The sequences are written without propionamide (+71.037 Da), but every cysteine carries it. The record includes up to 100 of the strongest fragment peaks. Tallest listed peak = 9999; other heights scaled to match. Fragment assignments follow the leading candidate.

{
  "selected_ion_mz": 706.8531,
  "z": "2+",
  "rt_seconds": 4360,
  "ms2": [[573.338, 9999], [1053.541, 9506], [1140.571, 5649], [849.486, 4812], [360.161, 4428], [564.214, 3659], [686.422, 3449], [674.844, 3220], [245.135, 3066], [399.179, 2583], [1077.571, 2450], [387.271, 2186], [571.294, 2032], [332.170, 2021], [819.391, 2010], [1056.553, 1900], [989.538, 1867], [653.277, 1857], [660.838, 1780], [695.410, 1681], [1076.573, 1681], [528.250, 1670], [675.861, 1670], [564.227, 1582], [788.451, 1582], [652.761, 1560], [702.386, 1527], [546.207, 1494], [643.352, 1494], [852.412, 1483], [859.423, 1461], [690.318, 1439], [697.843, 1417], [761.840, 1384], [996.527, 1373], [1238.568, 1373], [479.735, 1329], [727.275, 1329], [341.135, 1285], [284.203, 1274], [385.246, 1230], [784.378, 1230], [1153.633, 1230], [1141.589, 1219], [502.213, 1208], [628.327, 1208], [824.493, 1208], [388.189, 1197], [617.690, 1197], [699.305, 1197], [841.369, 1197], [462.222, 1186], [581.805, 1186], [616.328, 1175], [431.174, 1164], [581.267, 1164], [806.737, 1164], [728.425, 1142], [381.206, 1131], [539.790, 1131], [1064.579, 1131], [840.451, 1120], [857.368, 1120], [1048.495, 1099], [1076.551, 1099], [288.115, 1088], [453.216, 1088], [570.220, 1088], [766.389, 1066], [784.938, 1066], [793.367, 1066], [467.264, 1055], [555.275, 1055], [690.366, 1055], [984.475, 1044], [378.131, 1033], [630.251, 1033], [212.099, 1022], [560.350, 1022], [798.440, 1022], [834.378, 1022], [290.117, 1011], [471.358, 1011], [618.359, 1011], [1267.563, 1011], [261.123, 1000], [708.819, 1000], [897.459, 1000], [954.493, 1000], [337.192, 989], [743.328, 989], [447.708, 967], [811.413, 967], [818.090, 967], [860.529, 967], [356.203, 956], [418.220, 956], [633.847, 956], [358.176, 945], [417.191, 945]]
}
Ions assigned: 387.271 y3; 573.338 y5; 686.422 y6; 849.486 y7; 996.527 y8; 1053.541 y9; 1140.571 y10; 360.161 b3; 564.214 b5; 727.275 b6; 1238.568 b11; 989.538 y9-CH4SO; 1076.573 y10-CH4SO; 546.207 b5-H2O; 245.135 a2; 332.170 a3; 697.843 parent-H2O++
Shortlist: {"(fo)-MISGM(ox)YLGEIVR": 0.85}
Modified residues: formylation on the N-terminus and oxidation on M5
Chemical formula: C61H101N15O19S2
Theoretical neutral mass: 1411.6840 Da
Error: +5.4 ppm
Explained intensity: 36%
Bond coverage: 8 of 11
Neutral mass: 1411.692 Da
Stretches of unproven order: M1-I2, G8-E9, I10-V11

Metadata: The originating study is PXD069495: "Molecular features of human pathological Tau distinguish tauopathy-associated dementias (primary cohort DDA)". The specimen is from Homo sapiens. Experimental condition: material: cerebral cortex; clinical group: chronic traumatic encephalopathy; extract: sarkosyl-insoluble fraction. Proteolytic enzyme: trypsin. MS instrument: timsTOF Pro.